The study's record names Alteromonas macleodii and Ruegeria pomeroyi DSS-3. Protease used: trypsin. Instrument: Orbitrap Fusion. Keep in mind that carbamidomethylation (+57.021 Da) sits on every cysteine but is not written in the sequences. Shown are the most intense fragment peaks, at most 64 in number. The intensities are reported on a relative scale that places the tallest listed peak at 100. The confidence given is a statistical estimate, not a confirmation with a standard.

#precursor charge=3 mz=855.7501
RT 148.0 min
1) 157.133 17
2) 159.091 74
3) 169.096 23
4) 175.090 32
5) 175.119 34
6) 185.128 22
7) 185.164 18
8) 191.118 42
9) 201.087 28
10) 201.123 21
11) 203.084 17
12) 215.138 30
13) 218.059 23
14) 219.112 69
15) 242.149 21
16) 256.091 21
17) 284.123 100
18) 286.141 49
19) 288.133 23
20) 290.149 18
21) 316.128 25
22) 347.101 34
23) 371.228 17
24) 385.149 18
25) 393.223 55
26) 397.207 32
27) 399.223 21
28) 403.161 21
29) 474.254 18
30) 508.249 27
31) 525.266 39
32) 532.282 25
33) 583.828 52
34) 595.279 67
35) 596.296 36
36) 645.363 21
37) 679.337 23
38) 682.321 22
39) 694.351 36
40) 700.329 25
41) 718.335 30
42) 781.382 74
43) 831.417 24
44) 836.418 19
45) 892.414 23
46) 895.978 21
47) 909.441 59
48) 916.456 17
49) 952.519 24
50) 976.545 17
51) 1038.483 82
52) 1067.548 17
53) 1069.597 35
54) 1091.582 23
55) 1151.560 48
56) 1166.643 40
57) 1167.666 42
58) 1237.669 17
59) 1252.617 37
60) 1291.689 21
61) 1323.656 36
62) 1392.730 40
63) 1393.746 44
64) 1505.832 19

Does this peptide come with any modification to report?
No, nothing to report.

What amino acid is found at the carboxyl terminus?
Arginine (R)

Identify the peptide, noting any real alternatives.
TTWESLPADIQATLEQSVSDFAR
Probability: 99%
Next best: none

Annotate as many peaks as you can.
175.119 y1+
393.223 y3+
508.249 y4+
595.279 y5+
694.351 y6+
781.382 y7+
909.441 y8+
1038.483 y9+
1151.560 y10+
1252.617 y11+
1323.656 y12+
718.335 b6+
892.414 y8-NH3+
831.417 y15-H2O++
700.329 b6-H2O+
284.123 int(PAD)
385.149 int(WES-H2O)
397.207 int(LPAD)
403.161 int(WES)
525.266 int(PADIQ)
159.091 Imm-W